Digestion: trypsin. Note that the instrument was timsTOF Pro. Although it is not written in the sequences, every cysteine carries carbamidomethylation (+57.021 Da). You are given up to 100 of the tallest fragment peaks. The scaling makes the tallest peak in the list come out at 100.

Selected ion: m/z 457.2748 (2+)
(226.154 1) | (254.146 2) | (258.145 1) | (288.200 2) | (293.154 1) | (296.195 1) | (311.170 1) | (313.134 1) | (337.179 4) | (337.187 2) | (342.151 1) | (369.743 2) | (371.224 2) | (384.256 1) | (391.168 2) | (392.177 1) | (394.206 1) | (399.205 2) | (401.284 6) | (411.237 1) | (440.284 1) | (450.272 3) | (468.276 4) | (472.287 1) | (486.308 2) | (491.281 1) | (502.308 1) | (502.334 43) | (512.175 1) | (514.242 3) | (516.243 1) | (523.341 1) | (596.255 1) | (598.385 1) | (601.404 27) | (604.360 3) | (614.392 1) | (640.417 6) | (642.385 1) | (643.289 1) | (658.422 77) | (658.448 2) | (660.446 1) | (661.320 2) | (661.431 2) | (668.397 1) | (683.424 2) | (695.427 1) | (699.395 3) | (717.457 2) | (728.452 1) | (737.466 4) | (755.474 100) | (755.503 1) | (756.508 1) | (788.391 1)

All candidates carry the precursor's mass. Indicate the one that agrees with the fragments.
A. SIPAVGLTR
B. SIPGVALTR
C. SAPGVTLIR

C
Matched ions (b and y): 1 for A, 0 for B and 6 for C.

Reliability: 99%
Fragment assignments: internal GVT = 258.145; y2 = 288.200; y3-NH3 = 384.256; b5-H2O = 394.206; y3 = 401.284; y4 = 502.334; y5 = 601.404; y6-H2O = 640.417; y6 = 658.422; y7-H2O = 737.466; y7 = 755.474